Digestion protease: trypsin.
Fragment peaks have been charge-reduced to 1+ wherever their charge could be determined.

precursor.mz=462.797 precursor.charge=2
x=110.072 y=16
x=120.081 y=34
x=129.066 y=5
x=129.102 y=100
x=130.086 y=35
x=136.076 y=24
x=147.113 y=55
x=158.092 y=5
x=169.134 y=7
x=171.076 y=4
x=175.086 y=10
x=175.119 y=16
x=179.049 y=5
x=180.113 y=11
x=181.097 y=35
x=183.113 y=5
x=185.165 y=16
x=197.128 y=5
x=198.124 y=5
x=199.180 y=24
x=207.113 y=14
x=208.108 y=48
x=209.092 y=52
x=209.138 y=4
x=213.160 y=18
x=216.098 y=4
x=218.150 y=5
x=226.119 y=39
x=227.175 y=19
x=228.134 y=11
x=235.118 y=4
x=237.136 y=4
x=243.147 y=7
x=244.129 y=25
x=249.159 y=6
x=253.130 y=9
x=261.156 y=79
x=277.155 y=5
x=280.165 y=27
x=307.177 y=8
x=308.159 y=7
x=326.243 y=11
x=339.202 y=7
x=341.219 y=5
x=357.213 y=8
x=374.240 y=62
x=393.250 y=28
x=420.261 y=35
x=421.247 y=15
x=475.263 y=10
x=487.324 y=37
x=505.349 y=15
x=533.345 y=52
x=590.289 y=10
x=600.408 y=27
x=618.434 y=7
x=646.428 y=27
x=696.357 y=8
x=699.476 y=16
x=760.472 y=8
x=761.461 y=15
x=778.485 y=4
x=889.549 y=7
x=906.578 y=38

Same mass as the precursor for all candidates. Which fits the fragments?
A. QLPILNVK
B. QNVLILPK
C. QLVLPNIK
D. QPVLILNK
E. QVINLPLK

D
Number of matched b and y ions: 3 for A, 2 for B, 4 for C, 8 for D and 4 for E.

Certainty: 0.99
Fragment annotation:
129.102,y1-H2O
261.156,y2
374.240,y3
147.113,y1
533.345,b5-H2O
209.092,b2-NH3
208.108,b2-H2O
226.119,b2
487.324,y4
420.261,b4-H2O
130.086,y1-NH3
600.408,y5
646.428,b6-H2O
244.129,y2-NH3
199.180,internal-LI-CO
227.175,internal-LI
213.160,internal-VL
185.165,internal-VL-CO
699.476,y6
421.247,b4-NH3
761.461,b7-NH3
228.134,internal-LN
326.243,internal-VLI
307.177,b3-H2O
760.472,b7-H2O
357.213,y3-NH3
308.159,b3-NH3
243.147,y2-H2O
169.134,internal-PV-CO
197.128,internal-PV
198.124,a2
341.219,internal-ILN
778.485,b7